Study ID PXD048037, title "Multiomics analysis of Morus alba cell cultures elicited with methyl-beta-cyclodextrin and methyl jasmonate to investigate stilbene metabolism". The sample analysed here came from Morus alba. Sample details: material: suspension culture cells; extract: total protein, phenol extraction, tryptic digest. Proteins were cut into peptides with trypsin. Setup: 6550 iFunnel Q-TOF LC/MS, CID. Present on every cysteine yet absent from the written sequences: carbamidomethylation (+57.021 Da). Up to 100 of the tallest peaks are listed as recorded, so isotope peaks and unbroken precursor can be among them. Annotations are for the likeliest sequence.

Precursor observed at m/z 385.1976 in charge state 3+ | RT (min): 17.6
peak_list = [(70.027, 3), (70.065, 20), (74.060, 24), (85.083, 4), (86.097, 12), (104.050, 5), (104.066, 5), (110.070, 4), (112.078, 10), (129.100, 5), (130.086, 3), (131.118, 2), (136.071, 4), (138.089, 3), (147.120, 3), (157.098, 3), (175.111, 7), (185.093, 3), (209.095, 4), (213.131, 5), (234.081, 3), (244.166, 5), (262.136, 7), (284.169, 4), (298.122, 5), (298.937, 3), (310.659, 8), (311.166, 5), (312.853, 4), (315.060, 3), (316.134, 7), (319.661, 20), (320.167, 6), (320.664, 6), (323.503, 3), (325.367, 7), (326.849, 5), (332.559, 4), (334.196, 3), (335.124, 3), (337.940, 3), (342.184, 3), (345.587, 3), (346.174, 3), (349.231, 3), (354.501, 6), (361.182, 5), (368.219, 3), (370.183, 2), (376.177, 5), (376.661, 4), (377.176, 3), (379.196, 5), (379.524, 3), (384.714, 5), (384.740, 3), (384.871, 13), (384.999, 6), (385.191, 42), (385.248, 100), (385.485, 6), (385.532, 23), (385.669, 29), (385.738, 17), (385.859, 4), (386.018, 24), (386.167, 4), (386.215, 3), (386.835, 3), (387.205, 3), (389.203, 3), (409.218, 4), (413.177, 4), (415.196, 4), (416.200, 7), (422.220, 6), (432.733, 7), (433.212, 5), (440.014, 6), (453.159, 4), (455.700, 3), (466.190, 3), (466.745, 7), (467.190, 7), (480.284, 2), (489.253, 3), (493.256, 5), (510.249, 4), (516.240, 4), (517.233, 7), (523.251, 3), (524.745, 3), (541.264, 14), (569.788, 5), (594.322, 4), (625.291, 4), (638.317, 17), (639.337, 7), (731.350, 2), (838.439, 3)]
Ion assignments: 70.065: P immonium; 74.060: y1 2+; 104.050: M immonium; 110.070: H immonium; 129.100: y1-H2O; 130.086: y1-NH3; 157.098: a2; 185.093: b2; 262.136: y5-H2O 2+; 284.169: y2; 298.122: b3-H2O; 310.659: y6-H2O 2+; 316.134: b3; 319.661: y6 2+; 361.182: y7-H2O 2+; 370.183: y7 2+; 379.196: prec-H2O 3+; 379.524: prec-NH3 3+; 385.191: prec 3+; 387.205: a4; 415.196: b4; 516.240: b5; 523.251: y5-H2O; 541.264: y5; 638.317: y6; 838.439: y8
Peptide call: PSMVTPGAEHK [very likely, 90%]
Mods: none; Monoisotopic mass: 1152.5597 Da; Matched intensity: 31%; Backbone bonds with an ion: 7 of 10; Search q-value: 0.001; From protein: Fructose-bisphosphate aldolase (L484_025843, W9R2N5); Residues whose order the peaks leave open: P1-S2, G7-E9